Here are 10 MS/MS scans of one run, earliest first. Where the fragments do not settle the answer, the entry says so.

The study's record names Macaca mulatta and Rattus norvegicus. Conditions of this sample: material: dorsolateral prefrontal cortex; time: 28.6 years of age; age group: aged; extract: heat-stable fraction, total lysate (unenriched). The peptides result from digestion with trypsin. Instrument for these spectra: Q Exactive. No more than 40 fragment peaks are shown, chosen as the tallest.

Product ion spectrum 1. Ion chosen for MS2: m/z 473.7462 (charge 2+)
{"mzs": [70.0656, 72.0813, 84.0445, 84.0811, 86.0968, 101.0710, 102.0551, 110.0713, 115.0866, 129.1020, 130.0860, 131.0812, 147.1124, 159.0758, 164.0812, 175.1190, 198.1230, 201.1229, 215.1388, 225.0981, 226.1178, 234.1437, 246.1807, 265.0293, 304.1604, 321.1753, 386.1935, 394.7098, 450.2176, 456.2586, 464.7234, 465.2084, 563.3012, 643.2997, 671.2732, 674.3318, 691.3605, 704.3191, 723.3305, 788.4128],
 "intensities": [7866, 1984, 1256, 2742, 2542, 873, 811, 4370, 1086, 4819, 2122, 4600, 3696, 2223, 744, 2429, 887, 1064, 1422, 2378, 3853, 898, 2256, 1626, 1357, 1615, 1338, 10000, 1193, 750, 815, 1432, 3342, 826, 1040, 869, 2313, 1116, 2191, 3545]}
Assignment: SAPQIESSK (confidence 0.99)
Chemical formula: C39H67N11O16; Bonds covered: 7 of 8; Observed mass: 945.478 Da
Assigned peaks: 70.0656: immonium P, 84.0445: immonium E-H2O, 84.0811: immonium K-NH3, 86.0968: immonium L/I, 101.0710: immonium Q, 102.0551: immonium E, 129.1020: y(1)-H2O, 130.0860: y(1)-NH3, 131.0812: a(2), 147.1124: y(1), 159.0758: b(2), 198.1230: internal PQ-CO, 226.1178: internal PQ, 234.1437: y(2), 321.1753: y(3), 386.1935: y(7)-NH3++, 394.7098: y(7)++, 450.2176: y(4), 563.3012: y(5), 674.3318: y(6)-NH3, 691.3605: y(6), 788.4128: y(7)

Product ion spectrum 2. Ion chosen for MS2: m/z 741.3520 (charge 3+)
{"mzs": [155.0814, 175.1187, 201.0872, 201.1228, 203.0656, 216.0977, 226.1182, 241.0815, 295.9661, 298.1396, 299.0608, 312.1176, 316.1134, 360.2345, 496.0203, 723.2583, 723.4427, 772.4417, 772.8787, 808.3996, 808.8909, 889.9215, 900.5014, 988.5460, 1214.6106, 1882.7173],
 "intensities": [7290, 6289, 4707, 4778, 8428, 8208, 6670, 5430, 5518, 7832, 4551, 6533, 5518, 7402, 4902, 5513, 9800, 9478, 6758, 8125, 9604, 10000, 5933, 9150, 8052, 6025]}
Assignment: DSLGAYASQDANEQGQNLGKR (confidence 0.90)
Chemical formula: C90H144N30O36; Bonds covered: 9 of 20; Observed mass: 2221.034 Da
Assigned peaks: 175.1187: y(1), 201.1228: internal SL, 203.0656: b(2), 216.0977: internal SQ, 298.1396: b(3)-H2O, 360.2345: y(3), 772.4417: y(7), 772.8787: y(14)++, 808.3996: y(15)++, 889.9215: y(16)++, 900.5014: y(8), 1214.6106: y(11)

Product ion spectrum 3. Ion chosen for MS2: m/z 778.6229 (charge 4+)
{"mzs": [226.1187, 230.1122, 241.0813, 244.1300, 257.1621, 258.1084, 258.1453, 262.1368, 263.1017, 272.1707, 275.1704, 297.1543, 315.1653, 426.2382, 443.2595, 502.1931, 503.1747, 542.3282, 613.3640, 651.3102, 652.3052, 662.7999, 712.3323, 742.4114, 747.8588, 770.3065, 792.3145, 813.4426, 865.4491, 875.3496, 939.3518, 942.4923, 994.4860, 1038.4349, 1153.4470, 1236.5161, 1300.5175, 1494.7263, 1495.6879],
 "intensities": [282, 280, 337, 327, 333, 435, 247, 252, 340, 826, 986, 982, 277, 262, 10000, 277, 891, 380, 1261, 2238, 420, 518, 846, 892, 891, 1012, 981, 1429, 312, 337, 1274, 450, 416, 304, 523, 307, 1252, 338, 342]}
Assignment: DKTVEIHEENEVASGTQSGGTEAEAVPAQK (confidence 0.90)
Chemical formula: C128H207N37O53; Bonds covered: 12 of 29; Observed mass: 3110.462 Da
Assigned peaks: 226.1187: b(2)-H2O, 230.1122: internal TQ, 244.1300: b(2), 257.1621: y(2)-H2O, 258.1453: y(2)-NH3, 275.1704: y(2), 297.1543: internal PAQ, 315.1653: internal VASG, 426.2382: b(4)-H2O, 443.2595: y(4), 542.3282: y(5), 613.3640: y(6), 652.3052: b(18)+++, 662.7999: b(11)++, 712.3323: b(12)++, 742.4114: y(7), 747.8588: b(13)++, 813.4426: y(8), 942.4923: y(9), 1494.7263: b(13)

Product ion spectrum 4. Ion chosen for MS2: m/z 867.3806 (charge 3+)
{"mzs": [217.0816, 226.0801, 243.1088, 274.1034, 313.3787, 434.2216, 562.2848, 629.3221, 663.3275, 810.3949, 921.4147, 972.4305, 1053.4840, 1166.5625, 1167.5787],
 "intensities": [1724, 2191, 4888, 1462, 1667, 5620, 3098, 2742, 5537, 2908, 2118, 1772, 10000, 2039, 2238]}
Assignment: NQSEEQSEASSEQLDQFTQSAEK (confidence 0.90)
Chemical formula: C104H162N30O48; Bonds covered: 7 of 22; Protein: Family with sequence similarity 169 member A (FAM169A, G7MUR4); Position in protein: 609-631; Organism: Macaca mulatta; Observed mass: 2599.120 Da
Assigned peaks: 217.0816: internal SE, 226.0801: b(2)-NH3, 243.1088: b(2), 434.2216: y(4), 562.2848: y(5), 663.3275: y(6), 810.3949: y(7), 1053.4840: y(9), 1166.5625: y(10)

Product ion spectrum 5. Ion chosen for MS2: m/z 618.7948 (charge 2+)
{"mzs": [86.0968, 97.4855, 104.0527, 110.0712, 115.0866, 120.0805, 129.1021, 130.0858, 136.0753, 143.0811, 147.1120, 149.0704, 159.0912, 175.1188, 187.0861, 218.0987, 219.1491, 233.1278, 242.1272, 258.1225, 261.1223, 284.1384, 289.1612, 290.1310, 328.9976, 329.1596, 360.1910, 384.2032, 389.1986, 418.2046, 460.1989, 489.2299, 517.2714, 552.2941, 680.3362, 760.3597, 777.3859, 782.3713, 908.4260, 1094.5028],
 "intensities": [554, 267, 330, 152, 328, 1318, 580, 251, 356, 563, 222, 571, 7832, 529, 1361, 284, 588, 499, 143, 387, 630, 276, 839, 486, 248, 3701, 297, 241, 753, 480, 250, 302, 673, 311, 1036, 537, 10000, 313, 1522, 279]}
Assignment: AAWMPYVENR (confidence 0.99)
Chemical formula: C56H81N15O15S; Bonds covered: 8 of 9; Observed mass: 1235.575 Da
Assigned peaks: 104.0527: immonium M, 115.0866: a(2), 136.0753: immonium Y, 143.0811: b(2), 159.0912: immonium W, 175.1188: y(1), 233.1278: internal PY-CO, 258.1225: internal AW, 261.1223: internal PY, 289.1612: y(2), 329.1596: b(3), 360.1910: internal PYV, 389.1986: y(6)++, 418.2046: y(3), 460.1989: b(4), 489.2299: internal PYVE, 517.2714: y(4), 680.3362: y(5), 760.3597: y(6)-NH3, 777.3859: y(6), 908.4260: y(7), 1094.5028: y(8)

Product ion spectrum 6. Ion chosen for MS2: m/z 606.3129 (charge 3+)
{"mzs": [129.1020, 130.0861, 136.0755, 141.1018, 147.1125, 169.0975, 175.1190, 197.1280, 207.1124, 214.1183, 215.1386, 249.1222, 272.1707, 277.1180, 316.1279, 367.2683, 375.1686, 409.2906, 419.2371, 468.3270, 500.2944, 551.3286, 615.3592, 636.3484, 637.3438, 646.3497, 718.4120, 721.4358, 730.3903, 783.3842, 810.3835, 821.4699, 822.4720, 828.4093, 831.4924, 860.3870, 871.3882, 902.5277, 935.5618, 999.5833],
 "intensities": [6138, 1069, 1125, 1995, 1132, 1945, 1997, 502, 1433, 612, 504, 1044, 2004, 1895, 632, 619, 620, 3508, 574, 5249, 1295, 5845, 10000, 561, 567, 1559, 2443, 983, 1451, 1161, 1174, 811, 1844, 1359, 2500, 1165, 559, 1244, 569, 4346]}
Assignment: KMDPVSSDKVDPVFPR (confidence 0.90)
Chemical formula: C80H129N21O25S; Bonds covered: 7 of 15; Protein: G protein-regulated inducer of neurite outgrowth 1 (GPRIN1, H9FPJ5); Position in protein: 240-255; Organism: Macaca mulatta; Observed mass: 1815.917 Da
Assigned peaks: 175.1190: y(1), 272.1707: y(2), 375.1686: b(3), 419.2371: y(3), 500.2944: y(4)-H2O, 615.3592: y(5), 730.3903: y(6), 860.3870: b(8)

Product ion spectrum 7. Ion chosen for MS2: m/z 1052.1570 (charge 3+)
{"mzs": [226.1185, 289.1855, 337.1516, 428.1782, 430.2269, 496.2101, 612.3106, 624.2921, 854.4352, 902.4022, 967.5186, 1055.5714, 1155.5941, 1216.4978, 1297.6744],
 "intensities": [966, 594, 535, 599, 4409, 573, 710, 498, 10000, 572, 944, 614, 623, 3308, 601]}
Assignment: DHVFLC[+57.0215]EGEEPQSDLTAATSIPAGAQPGEK (confidence 0.60)
Observed mass: 3153.449 Da
Assigned peaks: 226.1185: internal PQ, 428.1782: internal PQSD, 430.2269: y(4), 612.3106: b(5), 854.4352: y(9), 967.5186: y(10), 1155.5941: y(12), 1216.4978: b(10), 1297.6744: y(14)

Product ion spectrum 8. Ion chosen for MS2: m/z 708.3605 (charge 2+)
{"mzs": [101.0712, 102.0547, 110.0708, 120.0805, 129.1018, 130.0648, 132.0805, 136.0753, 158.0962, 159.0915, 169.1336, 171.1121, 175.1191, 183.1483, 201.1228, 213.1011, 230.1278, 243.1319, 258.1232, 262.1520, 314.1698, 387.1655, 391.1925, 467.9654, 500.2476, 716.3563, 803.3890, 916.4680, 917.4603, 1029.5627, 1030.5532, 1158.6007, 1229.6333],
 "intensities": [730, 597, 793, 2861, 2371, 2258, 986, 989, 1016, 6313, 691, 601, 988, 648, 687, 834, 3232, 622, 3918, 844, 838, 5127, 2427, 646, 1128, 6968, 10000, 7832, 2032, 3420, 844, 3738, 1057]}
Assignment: WAELLSPLDESR (confidence 0.99)
Chemical formula: C63H98N16O21; Bonds covered: 9 of 11; Observed mass: 1414.706 Da
Assigned peaks: 102.0547: immonium E, 159.0915: immonium W, 175.1191: y(1), 201.1228: internal LS, 230.1278: a(2), 243.1319: internal EL, 258.1232: b(2), 262.1520: y(2), 314.1698: internal AEL, 387.1655: b(3), 391.1925: y(3), 500.2476: b(4), 716.3563: y(6), 803.3890: y(7), 916.4680: y(8), 1029.5627: y(9), 1158.6007: y(10), 1229.6333: y(11)

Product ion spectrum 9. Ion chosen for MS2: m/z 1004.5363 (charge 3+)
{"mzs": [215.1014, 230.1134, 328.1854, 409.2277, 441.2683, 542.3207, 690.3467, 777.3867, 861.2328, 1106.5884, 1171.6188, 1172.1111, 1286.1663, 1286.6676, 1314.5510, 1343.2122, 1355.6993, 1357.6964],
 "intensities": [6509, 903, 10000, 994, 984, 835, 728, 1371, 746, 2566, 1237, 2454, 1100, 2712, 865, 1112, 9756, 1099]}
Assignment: DVLITQMGTAQSIGLKPGPVPELGAEPHR (confidence 0.90)
Chemical formula: C132H219N37O41S; Bonds covered: 7 of 28; Observed mass: 3010.587 Da
Assigned peaks: 215.1014: b(2), 230.1134: internal TQ, 328.1854: b(3), 409.2277: y(3), 441.2683: b(4), 542.3207: b(5), 1171.6188: y(23)++, 1172.1111: y(23)++ isotope, 1286.1663: y(25)++, 1286.6676: y(25)++ isotope, 1355.6993: y(13)

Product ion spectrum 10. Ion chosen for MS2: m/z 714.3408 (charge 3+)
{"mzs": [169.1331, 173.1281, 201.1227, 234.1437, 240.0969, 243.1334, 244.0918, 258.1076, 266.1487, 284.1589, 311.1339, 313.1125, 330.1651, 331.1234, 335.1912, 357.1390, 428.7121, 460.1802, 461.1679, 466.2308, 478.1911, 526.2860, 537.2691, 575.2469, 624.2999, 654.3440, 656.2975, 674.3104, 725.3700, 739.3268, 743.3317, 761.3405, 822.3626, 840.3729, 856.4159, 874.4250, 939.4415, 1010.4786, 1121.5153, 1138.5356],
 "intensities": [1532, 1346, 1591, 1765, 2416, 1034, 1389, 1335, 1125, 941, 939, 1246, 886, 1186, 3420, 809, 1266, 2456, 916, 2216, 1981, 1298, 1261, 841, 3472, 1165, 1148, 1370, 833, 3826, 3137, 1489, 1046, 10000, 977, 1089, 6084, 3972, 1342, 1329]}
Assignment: QDSFPVSLEQAVTDSAMTSK (confidence 0.99)
Chemical formula: C90H145N23O35S; Bonds covered: 17 of 19; Observed mass: 2140.001 Da
Assigned peaks: 173.1281: internal SL-CO, 201.1227: internal SL, 234.1437: y(2), 240.0969: internal EQ-H2O, 243.1334: internal LE, 244.0918: b(2), 258.1076: internal EQ, 266.1487: internal PVS-H2O, 284.1589: internal PVS, 313.1125: b(3)-H2O, 330.1651: internal SLE, 331.1234: b(3), 335.1912: y(3), 460.1802: b(4)-H2O, 461.1679: b(4)-NH3, 466.2308: y(4), 478.1911: b(4), 526.2860: internal PVSLE, 537.2691: y(5), 575.2469: b(5), 624.2999: y(6), 654.3440: internal PVSLEQ, 656.2975: b(6)-H2O, 674.3104: b(6), 739.3268: y(7), 743.3317: b(7)-H2O, 761.3405: b(7), 822.3626: y(8)-H2O, 840.3729: y(8), 856.4159: b(8)-H2O, 874.4250: b(8), 939.4415: y(9), 1010.4786: y(10), 1121.5153: y(11)-NH3, 1138.5356: y(11)